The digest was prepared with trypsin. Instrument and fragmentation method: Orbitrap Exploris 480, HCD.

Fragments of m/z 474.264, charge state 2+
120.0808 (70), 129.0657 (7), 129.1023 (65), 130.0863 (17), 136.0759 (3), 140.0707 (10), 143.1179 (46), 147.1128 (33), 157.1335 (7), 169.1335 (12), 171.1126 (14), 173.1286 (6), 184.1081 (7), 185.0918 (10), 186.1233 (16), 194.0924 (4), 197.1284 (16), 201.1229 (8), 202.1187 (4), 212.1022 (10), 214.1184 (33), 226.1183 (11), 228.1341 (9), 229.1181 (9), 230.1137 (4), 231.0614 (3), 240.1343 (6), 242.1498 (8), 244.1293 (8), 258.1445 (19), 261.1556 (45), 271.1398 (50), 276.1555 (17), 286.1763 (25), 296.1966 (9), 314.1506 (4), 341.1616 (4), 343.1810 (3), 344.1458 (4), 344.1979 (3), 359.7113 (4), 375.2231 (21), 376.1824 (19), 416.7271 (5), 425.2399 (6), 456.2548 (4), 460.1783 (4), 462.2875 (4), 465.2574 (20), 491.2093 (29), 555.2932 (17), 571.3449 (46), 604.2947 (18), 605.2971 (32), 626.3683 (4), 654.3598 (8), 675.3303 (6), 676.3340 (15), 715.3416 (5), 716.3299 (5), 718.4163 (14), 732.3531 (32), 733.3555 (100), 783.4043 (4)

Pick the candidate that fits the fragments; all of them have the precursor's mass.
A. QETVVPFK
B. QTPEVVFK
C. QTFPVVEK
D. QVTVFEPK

Final answer: C, QTFPVVEK. The b and y ions that match come to 1 for A, 4 for B, 8 for C and 2 for D.

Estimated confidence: 95%
Assignments: 120.0808 Imm-F | 129.1023 y1-H2O | 130.0863 y1-NH3 | 147.1128 y1 | 202.1187 a2 | 212.1022 b2-H2O | 230.1137 b2 | 258.1445 y2-H2O | 276.1555 y2 | 286.1763 y5^2 | 296.1966 int PVV | 344.1979 int FPV | 359.7113 y6^2 | 375.2231 y3 | 425.2399 int PVVE | 465.2574 parent-H2O^2 | 555.2932 b5-H2O | 571.3449 y5 | 654.3598 b6-H2O | 718.4163 y6 | 783.4043 b7-H2O